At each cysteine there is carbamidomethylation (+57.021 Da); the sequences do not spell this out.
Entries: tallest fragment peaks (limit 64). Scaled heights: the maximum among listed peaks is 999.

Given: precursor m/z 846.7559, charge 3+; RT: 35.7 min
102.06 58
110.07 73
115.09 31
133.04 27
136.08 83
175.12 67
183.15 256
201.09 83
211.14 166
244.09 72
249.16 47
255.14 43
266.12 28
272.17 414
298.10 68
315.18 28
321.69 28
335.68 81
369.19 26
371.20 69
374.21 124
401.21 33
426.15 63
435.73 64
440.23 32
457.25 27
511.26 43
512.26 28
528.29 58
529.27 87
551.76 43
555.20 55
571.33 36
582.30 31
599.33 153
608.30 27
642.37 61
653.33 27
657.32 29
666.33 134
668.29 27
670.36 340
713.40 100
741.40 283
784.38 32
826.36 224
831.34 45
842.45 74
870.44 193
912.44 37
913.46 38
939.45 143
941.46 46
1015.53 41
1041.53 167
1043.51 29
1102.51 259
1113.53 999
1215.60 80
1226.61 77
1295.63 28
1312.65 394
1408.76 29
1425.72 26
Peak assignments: 102.06 = E immonium; 110.07 = H immonium; 133.04 = C(cam) immonium; 136.08 = Y immonium; 175.12 = y1; 183.15 = internal IP-28; 201.09 = internal AE; 211.14 = internal IP; 244.09 = internal AGD; 255.14 = y2-17; 266.12 = internal HQ; 272.17 = y2; 298.10 = internal CH; 315.18 = b3; 335.68 = b8^2; 369.19 = b4-17; 371.20 = b9^2; 374.21 = internal PIY; 401.21 = y3; 426.15 = internal CHQ; 435.73 = b10^2; 440.23 = b5-17; 457.25 = b5; 511.26 = b6-17; 528.29 = b6; 529.27 = y4; 551.76 = y8^2; 555.20 = internal CHQE; 571.33 = a7; 582.30 = b7-17; 599.33 = b7; 608.30 = y9^2; 642.37 = a8; 653.33 = b8-17; 666.33 = y5; 670.36 = b8; 713.40 = a9; 741.40 = b9; 784.38 = internal PIYICH; 826.36 = y6; 842.45 = a10; 870.44 = b10; 939.45 = y7; 1102.51 = y8; 1113.53 = b13; 1215.60 = y9; 1226.61 = b14; 1295.63 = y10-17; 1312.65 = y10; 1425.72 = y11
Potential peptides:
* SARAAAAAAEAGDIPIYICHQEPR	99%
Mods: only the fixed ones; Molecular formula: C108H172N34O35S; Calculated monoisotopic mass: 2537.2445 Da; Mass error: +0.5 ppm; Stretches of unproven order: S1-R3, A11-D13

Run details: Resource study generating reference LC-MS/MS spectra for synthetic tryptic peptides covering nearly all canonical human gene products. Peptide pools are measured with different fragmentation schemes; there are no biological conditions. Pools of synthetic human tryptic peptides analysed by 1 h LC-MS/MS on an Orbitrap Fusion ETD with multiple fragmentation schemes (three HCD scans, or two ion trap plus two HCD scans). Sample conditions: run type: standard. Fragmented using HCD. Source: synthetic peptides.